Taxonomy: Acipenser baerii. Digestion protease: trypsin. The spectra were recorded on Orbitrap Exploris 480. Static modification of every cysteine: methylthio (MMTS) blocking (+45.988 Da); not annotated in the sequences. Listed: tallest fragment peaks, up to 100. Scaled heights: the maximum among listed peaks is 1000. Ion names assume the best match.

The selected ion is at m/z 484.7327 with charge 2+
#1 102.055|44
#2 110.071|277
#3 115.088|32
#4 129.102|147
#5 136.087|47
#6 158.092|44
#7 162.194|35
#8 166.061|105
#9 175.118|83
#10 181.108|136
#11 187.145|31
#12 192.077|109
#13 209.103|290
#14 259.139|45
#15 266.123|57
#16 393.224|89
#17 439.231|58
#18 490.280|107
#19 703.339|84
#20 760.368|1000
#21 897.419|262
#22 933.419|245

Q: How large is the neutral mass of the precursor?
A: Result 967.451 Da; calc: (m/z − 1.00728) × 2.

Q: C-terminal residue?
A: Arginine [R].

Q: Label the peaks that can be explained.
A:
- 175.118: y1 +R
- 439.231: y3 +YT
- 703.339: y5 +YT
- 760.368: y6 +G
- 897.419: y7 +H
- 209.103: b2 +AH
- 266.123: b3 +G
- 158.092: y1-NH3
- 259.139: y2-NH3
- 181.108: a2
- 110.071: H immonium

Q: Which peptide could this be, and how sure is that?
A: AHGYTYTR
Confidence: confident

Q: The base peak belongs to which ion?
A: The identity of the m/z 760.368 peak is y6: the last 6 residues (GYTYTR), charge 1+.

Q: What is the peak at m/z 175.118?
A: mz=175.118; ion=y1; description=the last residue (R), charge 1+